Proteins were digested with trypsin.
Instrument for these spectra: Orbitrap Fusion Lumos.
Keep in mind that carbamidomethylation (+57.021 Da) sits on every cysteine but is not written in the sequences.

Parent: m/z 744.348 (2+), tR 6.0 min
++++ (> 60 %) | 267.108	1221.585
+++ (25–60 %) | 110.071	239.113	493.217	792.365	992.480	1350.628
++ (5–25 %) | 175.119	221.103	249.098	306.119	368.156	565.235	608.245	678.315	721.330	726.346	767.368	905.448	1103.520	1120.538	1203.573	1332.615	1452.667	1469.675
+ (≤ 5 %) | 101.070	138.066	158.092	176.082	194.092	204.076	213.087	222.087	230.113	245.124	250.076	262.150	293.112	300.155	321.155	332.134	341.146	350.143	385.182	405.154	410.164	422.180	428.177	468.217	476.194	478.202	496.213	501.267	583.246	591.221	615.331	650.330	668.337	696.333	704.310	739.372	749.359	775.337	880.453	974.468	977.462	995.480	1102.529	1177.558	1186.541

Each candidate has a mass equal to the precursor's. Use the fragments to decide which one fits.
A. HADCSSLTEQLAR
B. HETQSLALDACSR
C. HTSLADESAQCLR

B (HETQSLALDACSR). Number of matched b and y ions: 3 for A, 20 for B and 3 for C.

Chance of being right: 99%
Fragment annotation: 101.070 [immonium Q] | 110.071 [immonium H] | 158.092 [y1-NH3] | 175.119 [y1] | 230.113 [TQ internal] | 239.113 [a2] | 245.124 [y2-NH3] | 249.098 [b2-H2O] | 262.150 [y2] | 267.108 [b2] | 300.155 [ALD internal] | 350.143 [b3-H2O] | 368.156 [b3] | 405.154 [y3-NH3] | 422.180 [y3] | 468.217 [a4] | 476.194 [y4-NH3] | 478.202 [b4-H2O] | 493.217 [y4] | 496.213 [b4] | 565.235 [b5-H2O] | 583.246 [b5] | 591.221 [y5-NH3] | 608.245 [y5] | 668.337 [a6] | 678.315 [b6-H2O] | 696.333 [b6] | 721.330 [y6] | 739.372 [a7] | 749.359 [b7-H2O] | 767.368 [b7] | 775.337 [y7-NH3] | 792.365 [y7] | 880.453 [b8] | 905.448 [y8] | 974.468 [y9-H2O] | 977.462 [b9-H2O] | 992.480 [y9] | 995.480 [b9] | 1102.529 [y10-H2O] | 1103.520 [y10-NH3] | 1120.538 [y10] | 1203.573 [y11-H2O] | 1221.585 [y11] | 1332.615 [y12-H2O] | 1350.628 [y12]